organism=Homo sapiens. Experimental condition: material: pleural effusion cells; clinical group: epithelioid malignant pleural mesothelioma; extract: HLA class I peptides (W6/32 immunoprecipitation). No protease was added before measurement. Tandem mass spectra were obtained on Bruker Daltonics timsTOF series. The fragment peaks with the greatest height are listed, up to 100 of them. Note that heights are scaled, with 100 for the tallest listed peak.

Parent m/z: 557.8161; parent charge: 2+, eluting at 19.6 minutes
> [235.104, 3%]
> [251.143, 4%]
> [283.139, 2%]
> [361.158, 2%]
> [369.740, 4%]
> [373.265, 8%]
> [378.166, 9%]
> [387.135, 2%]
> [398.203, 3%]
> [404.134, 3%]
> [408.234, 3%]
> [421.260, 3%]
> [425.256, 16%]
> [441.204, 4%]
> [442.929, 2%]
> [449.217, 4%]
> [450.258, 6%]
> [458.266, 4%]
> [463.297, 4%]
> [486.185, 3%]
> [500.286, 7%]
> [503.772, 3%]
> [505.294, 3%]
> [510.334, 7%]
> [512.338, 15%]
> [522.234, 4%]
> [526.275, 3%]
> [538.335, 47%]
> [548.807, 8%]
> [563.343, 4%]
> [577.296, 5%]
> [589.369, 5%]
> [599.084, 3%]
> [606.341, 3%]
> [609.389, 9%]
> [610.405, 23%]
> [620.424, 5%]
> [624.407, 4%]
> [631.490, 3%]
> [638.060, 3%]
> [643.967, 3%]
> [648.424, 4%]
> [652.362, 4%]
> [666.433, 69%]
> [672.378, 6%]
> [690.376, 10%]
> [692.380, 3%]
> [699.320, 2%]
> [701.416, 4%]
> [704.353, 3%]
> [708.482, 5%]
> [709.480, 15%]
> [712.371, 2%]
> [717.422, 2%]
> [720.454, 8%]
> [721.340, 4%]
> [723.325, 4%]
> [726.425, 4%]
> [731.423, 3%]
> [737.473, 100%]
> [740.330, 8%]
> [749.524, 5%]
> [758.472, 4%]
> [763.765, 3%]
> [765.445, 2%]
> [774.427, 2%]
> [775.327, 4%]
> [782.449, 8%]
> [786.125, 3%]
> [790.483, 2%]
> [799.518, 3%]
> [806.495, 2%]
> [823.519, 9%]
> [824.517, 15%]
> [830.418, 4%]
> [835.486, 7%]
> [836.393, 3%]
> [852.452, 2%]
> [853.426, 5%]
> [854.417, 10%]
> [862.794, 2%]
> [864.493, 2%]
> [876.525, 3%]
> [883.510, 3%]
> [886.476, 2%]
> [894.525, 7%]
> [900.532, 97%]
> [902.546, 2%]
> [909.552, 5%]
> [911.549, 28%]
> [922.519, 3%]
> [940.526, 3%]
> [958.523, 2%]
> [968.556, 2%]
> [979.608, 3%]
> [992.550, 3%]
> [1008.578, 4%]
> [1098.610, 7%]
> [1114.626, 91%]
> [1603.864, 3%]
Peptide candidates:
1) DVYAKLLHR | 0.99
PTMs: none; Formula: C51H83N15O13; Calculated mass: 1113.6295 Da; Backbone bonds with an ion: 6 of 8; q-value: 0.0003; From protein: F-box only protein 31 (FBXO31, Q5XUX0); Precursor neutral mass: 1113.618 Da; Order not shown by the fragments: D1-V2, L7-H8
Annotated peaks: y6 = 737.473, y7 = 900.532, p = 1114.626, y5 = 666.433, y4 = 538.335, y3 = 425.256, b6 = 690.376, b3 = 378.166, p-H2O²⁺ = 548.807, y6-NH3 = 720.454, b6-H2O = 672.378, b5 = 577.296, y3-NH3 = 408.234, y7-NH3 = 883.510, b8-H2O = 922.519, b8 = 940.526, int(YA) = 235.104